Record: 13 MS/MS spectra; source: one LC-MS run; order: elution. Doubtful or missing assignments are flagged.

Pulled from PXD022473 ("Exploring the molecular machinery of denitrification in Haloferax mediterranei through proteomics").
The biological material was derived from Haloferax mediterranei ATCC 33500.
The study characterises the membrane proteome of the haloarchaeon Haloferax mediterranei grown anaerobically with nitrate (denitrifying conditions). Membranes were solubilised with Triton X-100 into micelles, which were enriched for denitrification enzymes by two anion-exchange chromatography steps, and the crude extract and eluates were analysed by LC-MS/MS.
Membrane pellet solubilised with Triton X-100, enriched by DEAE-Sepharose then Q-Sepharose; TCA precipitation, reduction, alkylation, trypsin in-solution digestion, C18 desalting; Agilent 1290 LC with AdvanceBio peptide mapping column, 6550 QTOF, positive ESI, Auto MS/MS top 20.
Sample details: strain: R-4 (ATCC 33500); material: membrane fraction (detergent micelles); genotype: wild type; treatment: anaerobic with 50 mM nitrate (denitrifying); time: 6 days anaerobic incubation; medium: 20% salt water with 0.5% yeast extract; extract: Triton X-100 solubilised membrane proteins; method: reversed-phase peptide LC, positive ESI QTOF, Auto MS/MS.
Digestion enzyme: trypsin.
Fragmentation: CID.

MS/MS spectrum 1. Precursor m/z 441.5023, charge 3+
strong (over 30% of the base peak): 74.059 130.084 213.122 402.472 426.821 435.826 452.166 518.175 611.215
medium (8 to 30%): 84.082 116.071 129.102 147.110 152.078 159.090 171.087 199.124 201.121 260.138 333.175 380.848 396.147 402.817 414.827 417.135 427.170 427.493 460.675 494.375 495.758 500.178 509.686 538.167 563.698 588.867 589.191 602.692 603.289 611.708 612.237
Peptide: TWDAADYEGEK with a calcium ion in place of two protons (+37.947 Da); the site is not settled - high, 90%
Taxon: Haloferax mediterranei
Matched peaks:
  74.06 y1^2
  129.10 y1-18
  130.08 y1-17
  147.11 y1
  159.09 immonium W
  260.14 a2
  333.18 y3
  435.83 p-17^3
  460.68 y8^2
  518.18 y9^2
  602.69 y10-17^2
  611.22 y10^2

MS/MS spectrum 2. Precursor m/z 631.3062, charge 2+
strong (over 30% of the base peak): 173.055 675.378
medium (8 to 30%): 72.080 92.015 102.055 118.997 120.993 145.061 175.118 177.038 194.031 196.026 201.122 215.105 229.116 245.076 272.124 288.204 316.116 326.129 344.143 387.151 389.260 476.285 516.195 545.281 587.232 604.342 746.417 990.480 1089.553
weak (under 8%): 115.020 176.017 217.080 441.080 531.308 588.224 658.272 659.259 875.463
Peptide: [Carbamyl]-EVDEAAQSTLR - high, 90%
Calculated mass: 1260.5946 Da | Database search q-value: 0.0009 | Taxon: Haloferax mediterranei | Residues whose order the peaks leave open: S8-T9
Matched peaks:
  72.08 immonium V
  102.06 immonium E
  145.06 a1
  173.06 b1
  175.12 y1
  215.11 int(VD)
  217.08 int(DE-28)
  245.08 int(DE)
  272.12 b2
  288.20 y2
  316.12 int(DEA)
  344.14 int(VDE)
  387.15 b3
  476.29 y4
  516.20 b4
  545.28 y10^2
  587.23 b5
  604.34 y5
  658.27 b6
  675.38 y6
  746.42 y7
  875.46 y8
  990.48 y9
  1089.55 y10

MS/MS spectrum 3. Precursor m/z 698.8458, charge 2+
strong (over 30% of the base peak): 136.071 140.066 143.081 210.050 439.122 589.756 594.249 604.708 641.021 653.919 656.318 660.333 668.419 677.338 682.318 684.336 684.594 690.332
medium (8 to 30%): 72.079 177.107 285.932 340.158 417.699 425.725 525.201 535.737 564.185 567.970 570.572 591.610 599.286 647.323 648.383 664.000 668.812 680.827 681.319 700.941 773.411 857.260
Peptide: none found

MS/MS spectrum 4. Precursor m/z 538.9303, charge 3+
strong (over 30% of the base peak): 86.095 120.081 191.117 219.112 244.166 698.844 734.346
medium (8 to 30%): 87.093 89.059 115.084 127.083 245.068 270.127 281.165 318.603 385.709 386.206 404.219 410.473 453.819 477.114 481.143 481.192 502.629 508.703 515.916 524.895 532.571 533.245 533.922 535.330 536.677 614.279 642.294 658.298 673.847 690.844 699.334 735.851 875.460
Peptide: unidentified

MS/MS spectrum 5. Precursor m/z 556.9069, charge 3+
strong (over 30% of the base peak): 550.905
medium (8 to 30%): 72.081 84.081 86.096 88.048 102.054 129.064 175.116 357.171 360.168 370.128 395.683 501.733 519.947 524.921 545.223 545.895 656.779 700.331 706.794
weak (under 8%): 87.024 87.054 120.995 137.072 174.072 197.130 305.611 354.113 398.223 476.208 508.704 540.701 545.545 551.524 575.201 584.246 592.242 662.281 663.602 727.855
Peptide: not identified

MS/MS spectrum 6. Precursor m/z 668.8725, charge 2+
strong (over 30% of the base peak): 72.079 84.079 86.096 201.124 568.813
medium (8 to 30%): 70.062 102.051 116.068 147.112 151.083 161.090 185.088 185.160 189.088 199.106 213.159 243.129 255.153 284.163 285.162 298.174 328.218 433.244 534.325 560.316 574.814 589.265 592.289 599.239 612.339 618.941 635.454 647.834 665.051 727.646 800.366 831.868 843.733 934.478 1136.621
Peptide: no peptide assigned

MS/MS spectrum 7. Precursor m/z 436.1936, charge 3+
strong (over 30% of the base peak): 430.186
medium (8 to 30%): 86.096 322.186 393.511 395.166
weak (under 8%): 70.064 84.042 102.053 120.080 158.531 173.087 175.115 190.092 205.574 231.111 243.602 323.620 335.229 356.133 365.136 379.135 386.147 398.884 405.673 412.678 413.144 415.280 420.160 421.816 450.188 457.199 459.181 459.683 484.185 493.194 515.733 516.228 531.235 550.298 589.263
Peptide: EFLEAEIDFR plus a calcium ion in place of two protons (+37.947 Da), site not determined - very low, 35%
Matched peaks:
  86.10 immonium L/I
  102.05 a1
  120.08 immonium F
  322.19 y2
  430.19 p-18^3
  450.19 y7-18^2
  459.18 y7^2
  515.73 y8^2
  550.30 y4
  589.26 y9^2

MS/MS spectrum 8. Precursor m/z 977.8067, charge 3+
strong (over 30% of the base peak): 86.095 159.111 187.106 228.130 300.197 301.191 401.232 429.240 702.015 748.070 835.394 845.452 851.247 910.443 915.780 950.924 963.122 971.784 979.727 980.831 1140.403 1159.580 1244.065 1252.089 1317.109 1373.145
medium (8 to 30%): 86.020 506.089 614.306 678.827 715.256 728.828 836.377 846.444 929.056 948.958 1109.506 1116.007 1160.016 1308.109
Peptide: unknown

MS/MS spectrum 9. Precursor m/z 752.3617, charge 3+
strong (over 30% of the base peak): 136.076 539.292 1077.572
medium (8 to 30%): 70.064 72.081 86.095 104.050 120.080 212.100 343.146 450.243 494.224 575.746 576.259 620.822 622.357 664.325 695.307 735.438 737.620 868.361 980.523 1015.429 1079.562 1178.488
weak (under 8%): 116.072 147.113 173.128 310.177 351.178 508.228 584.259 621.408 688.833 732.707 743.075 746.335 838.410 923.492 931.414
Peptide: VNHVMN[Deamidated]GDFYPGGMLGGVVYK - high, 90%
Calculated mass: 2254.0551 Da | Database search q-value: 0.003 | Taxon: Haloferax mediterranei | Residues whose order the peaks leave open: V1-H3, M5-D8, G16-V19
Matched peaks:
  70.06 immonium P
  72.08 immonium V
  86.10 immonium L/I
  104.05 immonium M
  120.08 immonium F
  136.08 immonium Y
  147.11 y1
  310.18 y2
  351.18 b3
  450.24 b4
  508.23 b9^2
  539.29 y11^2
  620.82 y12^2
  622.36 y6
  695.31 b13^2
  735.44 y7
  868.36 b8
  923.49 y9
  980.52 y10
  1015.43 b9
  1077.57 y11
  1178.49 b10

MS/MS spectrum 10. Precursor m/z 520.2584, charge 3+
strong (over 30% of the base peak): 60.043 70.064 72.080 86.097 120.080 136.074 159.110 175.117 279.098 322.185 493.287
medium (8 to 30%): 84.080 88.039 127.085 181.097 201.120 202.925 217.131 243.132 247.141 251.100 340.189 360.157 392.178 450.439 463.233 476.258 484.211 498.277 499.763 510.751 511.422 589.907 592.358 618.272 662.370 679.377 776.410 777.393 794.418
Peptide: YDLEPFDSVK[Carbamyl]FR - high, 90%
Calculated mass: 1557.7464 Da | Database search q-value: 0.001 | Taxon: Haloferax mediterranei | Residues whose order the peaks leave open: Y1-D2, E4-P5
Matched peaks:
  60.04 immonium S
  70.06 immonium P
  72.08 immonium V
  86.10 immonium L/I
  88.04 immonium D
  120.08 immonium F
  136.07 immonium Y
  175.12 y1
  243.13 int(LE)
  251.10 a2
  279.10 b2
  322.19 y2
  340.19 y5^2
  392.18 b3
  476.26 y3-17
  493.29 y3
  592.36 y4
  618.27 b5
  662.37 y5-17
  679.38 y5
  776.41 y6-18
  777.39 y6-17
  794.42 y6

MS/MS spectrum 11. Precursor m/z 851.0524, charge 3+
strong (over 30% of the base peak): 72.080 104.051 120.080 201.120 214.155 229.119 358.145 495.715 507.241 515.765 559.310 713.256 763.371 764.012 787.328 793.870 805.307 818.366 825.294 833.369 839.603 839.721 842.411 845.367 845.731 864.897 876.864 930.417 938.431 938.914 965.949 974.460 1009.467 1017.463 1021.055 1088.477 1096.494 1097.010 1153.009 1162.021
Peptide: no reliable match

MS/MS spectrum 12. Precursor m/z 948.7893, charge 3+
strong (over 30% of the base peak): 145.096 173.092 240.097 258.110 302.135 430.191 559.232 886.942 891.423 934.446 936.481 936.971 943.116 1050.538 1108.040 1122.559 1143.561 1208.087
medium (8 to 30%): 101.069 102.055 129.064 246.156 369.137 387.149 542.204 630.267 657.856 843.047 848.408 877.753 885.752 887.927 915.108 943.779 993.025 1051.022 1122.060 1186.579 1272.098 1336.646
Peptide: TAEQEADDIVEEAEAK[Carbamyl]REELVAEAR - very low, 35%
Matched peaks:
  101.07 immonium Q
  102.06 immonium E
  145.10 a2
  173.09 b2
  240.10 int(EQ-18)
  246.16 y2
  258.11 int(EQ)
  302.14 b3
  369.14 int(EQE-18)
  387.15 int(EQE)
  430.19 b4
  542.20 b5-17
  559.23 b5
  630.27 b6
  657.86 y11^2
  848.41 y22^3
  886.94 y15^2
  891.42 y23^3
  915.11 y24^3
  936.48 y16^2
  943.12 p-17^3
  993.03 y17^2
  1050.54 y18^2
  1108.04 y19^2
  1143.56 y20^2
  1208.09 y21^2
  1272.10 y22^2
  1336.65 y23^2

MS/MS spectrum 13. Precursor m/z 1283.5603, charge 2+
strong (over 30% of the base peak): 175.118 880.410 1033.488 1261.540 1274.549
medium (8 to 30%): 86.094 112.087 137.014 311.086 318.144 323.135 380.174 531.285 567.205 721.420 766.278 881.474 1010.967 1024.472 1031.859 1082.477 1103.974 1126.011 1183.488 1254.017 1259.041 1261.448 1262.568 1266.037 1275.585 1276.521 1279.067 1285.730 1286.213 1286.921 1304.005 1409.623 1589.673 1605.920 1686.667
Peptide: unidentified